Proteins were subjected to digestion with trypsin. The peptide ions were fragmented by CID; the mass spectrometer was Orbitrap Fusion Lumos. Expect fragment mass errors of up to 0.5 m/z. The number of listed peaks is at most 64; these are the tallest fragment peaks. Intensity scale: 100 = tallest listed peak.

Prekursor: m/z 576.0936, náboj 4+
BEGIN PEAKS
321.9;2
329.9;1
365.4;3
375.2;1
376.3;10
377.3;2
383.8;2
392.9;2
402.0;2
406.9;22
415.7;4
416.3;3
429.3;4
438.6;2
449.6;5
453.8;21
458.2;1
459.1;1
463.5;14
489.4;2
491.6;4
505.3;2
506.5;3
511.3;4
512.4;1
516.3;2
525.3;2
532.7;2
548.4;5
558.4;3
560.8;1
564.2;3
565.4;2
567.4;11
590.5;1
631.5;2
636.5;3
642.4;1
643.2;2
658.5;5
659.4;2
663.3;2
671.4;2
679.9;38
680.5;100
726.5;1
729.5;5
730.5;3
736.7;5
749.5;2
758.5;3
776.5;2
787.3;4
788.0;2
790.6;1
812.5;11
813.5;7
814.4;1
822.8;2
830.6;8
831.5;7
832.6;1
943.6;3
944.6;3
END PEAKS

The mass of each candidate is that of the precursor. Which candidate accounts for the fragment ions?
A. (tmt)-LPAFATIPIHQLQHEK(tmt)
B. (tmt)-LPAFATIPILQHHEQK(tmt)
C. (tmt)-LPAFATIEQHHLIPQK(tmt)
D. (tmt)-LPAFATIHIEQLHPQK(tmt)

Candidate A. Compare the matched b and y ions: 20 for A, 17 for B, 17 for C and 16 for D.

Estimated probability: 0.99
Peaks accounted for: y1 (376.3), y1 M+1 (377.3), y9 3+ (453.8), b7-H2O 2+ (463.5), b3 (511.3), b3 M+1 (512.4), b4 (658.5), b4 M+1 (659.4), y9 2+ (679.9), b5 (729.5), b5 M+1 (730.5), y10 2+ (736.7), b6-H2O (812.5), b6-H2O M+1 (813.5), b7 (943.6), b7 M+1 (944.6)